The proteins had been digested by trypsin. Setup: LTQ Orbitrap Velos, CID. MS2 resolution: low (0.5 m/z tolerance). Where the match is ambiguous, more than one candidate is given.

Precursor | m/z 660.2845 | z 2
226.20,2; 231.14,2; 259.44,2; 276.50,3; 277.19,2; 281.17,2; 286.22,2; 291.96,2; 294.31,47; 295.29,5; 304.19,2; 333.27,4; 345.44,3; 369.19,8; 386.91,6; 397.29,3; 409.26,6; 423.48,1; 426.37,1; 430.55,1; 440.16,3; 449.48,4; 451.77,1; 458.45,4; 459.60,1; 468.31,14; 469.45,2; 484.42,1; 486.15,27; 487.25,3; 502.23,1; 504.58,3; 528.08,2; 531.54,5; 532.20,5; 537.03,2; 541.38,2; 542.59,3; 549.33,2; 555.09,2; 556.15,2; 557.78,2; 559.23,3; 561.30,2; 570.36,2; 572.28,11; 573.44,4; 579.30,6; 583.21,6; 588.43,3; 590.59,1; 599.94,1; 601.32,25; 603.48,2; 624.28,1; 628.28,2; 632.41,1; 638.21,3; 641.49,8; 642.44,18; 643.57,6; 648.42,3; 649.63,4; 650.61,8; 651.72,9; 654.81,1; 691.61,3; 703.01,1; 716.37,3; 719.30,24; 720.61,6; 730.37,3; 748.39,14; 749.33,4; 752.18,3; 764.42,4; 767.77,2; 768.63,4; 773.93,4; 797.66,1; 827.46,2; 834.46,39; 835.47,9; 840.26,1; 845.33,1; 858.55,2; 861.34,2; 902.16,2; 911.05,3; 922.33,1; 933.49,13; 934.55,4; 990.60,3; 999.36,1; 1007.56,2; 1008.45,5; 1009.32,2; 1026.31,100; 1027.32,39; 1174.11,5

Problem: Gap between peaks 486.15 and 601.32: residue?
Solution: Gap: 115.17 | Match: aspartate (D) | Residue mass: 115.03

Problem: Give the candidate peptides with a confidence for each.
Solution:
1. C(pyrocam)DKVDFYDFK [90%]

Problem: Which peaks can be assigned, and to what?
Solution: 294.31 [y2] | 369.19 [b3-18] | 409.26 [y3] | 468.31 [b4-18] | 469.45 [b4-18 13C] | 486.15 [b4] | 487.25 [b4 13C] | 572.28 [y4] | 573.44 [y4 13C] | 583.21 [b5-18] | 601.32 [b5] | 719.30 [y5] | 730.37 [b6-18] | 748.39 [b6] | 749.33 [b6 13C] | 834.46 [y6] | 835.47 [y6 13C] | 933.49 [y7] | 934.55 [y7 13C] | 1008.45 [b8-18] | 1026.31 [b8] | 1027.32 [b8 13C]

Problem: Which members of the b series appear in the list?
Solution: b4, b5, b6 and b8.

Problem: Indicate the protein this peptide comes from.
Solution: Regulatory P domain-containing protein (BN1708_008585, A0A0G4N6K5), residues 93 to 102; the same sequence is also encoded elsewhere (other genes: 1).

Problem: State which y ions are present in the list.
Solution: y2, y3, y4, y5, y6 and y7.

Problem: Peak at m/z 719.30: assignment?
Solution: m/z 719.30 is assigned as y5, that is, the last 5 residues (FYDFK), charge 1+.